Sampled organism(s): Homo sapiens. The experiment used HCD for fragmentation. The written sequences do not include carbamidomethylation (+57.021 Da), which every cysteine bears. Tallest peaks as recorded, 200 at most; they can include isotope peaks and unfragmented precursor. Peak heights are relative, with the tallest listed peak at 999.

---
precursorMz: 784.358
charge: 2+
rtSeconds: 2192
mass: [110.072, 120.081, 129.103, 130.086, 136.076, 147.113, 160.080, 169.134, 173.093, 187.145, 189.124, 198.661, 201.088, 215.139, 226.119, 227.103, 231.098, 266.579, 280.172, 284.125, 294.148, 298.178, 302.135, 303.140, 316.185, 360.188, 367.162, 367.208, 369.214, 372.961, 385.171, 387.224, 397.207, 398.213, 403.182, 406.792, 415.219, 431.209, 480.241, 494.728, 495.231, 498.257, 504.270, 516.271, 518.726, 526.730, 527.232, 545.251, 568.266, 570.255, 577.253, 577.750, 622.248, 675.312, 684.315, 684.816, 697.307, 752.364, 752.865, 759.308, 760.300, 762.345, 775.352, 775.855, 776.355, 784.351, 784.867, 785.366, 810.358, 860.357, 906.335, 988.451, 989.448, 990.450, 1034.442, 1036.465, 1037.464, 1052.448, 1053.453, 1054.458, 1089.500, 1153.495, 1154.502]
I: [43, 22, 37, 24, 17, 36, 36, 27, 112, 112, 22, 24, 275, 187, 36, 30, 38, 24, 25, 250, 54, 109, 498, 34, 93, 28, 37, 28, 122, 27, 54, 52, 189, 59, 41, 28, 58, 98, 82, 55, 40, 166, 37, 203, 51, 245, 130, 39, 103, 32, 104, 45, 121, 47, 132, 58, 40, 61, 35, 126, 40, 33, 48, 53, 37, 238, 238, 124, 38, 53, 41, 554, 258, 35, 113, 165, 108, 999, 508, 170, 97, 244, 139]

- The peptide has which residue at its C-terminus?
  Lysine, K.

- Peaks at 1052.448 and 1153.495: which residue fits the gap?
  The observed gap, 101.047, agrees with the residue mass of threonine (T), 101.048.

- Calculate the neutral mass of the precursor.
  The value is 1566.701 Da, the product of (m/z − 1.00728) and 2.

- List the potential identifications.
  AETLTPEEEHHM(+15.99)K
Chance of being right: 99%

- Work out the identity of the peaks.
  110.072 → immonium H
129.103 → y1-H2O
130.086 → y1-NH3
147.113 → y1
173.093 → a2
187.145 → int TL-CO
201.088 → b2
215.139 → int TL
227.103 → int PE
231.098 → int ET
284.125 → b3-H2O
294.148 → y2
298.178 → int TLT-H2O
302.135 → b3
303.140 → b3 isotope
316.185 → int TLT
367.208 → y3-CH4SO
387.224 → a4
397.207 → b4-H2O
398.213 → b4-H2O isotope
415.219 → b4
431.209 → y3
494.728 → y8-CH4SO++
495.231 → y8-CH4SO++ isotope
498.257 → b5-H2O
504.270 → y4-CH4SO
516.271 → b5
526.730 → y8++
527.232 → y8++ isotope
545.251 → y9-CH4SO++
568.266 → y4
577.253 → y9++
577.750 → y9++ isotope
622.248 → int PEEEH
675.312 → y11-H2O++
684.315 → y11++
684.816 → y11++ isotope
697.307 → y5
752.364 → precursor-CH4SO++
752.865 → precursor-CH4SO++ isotope
759.308 → int PEEEHH
775.352 → precursor-H2O++
775.855 → precursor-H2O++ isotope
776.355 → precursor-H2O++ 2nd isotope
988.451 → y8-CH4SO
989.448 → y8-CH4SO isotope
990.450 → y8-CH4SO 2nd isotope
1034.442 → y8-H2O
1052.448 → y8
1053.453 → y8 isotope
1054.458 → y8 2nd isotope
1089.500 → y9-CH4SO
1153.495 → y9
1154.502 → y9 isotope